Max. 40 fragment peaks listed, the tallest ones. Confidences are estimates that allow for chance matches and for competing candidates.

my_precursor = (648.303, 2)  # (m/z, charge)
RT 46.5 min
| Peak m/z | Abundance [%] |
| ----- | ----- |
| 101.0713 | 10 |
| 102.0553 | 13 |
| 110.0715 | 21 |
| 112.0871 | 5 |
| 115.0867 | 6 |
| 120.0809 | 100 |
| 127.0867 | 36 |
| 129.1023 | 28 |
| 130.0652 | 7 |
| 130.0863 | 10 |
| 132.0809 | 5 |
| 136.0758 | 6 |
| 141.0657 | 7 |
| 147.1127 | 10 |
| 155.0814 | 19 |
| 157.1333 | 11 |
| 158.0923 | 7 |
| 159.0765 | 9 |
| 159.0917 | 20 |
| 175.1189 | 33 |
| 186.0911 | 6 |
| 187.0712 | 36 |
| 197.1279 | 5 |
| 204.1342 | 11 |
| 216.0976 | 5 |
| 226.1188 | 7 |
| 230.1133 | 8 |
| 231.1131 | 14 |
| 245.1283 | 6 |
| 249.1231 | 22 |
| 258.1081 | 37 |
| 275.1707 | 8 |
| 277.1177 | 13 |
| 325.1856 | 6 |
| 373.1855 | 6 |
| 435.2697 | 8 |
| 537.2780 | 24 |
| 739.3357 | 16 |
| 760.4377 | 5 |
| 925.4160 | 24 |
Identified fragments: y1 +R 175.1189, y4 +FSQ 537.2780, y6 +SD 739.3357, y7 +W 925.4160, b2 +AD 187.0712, b3 +A 258.1081, y1-NH3 158.0923, y3-NH3 373.1855, a2 159.0765, a3 230.1133, internal SQ 216.0976, Q immonium 101.0713, R-NH3 immonium 112.0871, F immonium 120.0809, W immonium 159.0917
Top candidate: ADAIWSDFSQR [99%]
Theoretical neutral mass: 1294.5942 Da; Share of listed intensity explained: 54%; Cleavages seen: 6 of 10; Measured neutral mass: 1294.591 Da

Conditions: The digesting enzyme was trypsin. Method used for fragmentation: HCD.